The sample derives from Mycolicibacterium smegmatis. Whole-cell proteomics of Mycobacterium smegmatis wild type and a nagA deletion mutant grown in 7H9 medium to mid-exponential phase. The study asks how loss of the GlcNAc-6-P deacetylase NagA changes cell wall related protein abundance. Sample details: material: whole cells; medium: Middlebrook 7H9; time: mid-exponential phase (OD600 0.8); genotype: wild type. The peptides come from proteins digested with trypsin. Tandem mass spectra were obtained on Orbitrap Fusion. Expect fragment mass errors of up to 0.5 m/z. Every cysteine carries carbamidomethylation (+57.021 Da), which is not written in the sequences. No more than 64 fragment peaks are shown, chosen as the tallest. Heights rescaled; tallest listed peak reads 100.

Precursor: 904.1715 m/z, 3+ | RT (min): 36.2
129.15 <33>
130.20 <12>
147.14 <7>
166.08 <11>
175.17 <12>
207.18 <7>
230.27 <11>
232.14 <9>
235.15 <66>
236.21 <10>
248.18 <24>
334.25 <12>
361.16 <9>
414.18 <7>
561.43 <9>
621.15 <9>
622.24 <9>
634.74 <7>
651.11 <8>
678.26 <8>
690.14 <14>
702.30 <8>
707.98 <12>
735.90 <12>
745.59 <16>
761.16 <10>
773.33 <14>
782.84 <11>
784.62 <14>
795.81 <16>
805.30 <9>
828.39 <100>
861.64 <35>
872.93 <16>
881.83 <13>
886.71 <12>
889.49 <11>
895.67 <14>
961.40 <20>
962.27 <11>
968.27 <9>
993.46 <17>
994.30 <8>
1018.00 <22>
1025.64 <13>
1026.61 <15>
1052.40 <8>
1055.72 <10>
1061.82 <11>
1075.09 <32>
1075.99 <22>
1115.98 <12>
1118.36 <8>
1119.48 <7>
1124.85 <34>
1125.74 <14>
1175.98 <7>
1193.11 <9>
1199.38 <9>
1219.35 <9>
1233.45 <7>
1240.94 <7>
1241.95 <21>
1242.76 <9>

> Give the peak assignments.
  129.15 y1-H2O
  1075.09 y21 2+
  248.18 y2
  1018.00 y20 2+
  961.40 y19 2+
  230.27 b2 or y2-H2O
  622.24 y18 3+
  1193.11 y23 2+
  361.16 y3
  678.26 b13 2+
  414.18 y4-H2O
  147.14 y1
  1175.98 b23 2+

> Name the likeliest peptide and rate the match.
TKPHVNIGTIGHVDHGKTTLTAAITK (confidence 99%)

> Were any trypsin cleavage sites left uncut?
Missed cleavages: 1; C-terminal to K17.

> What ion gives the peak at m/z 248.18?
The ion observed at m/z 248.18 is y2. It represents the last 2 residues (TK), charge 1+.

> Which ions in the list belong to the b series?
b13 and b23.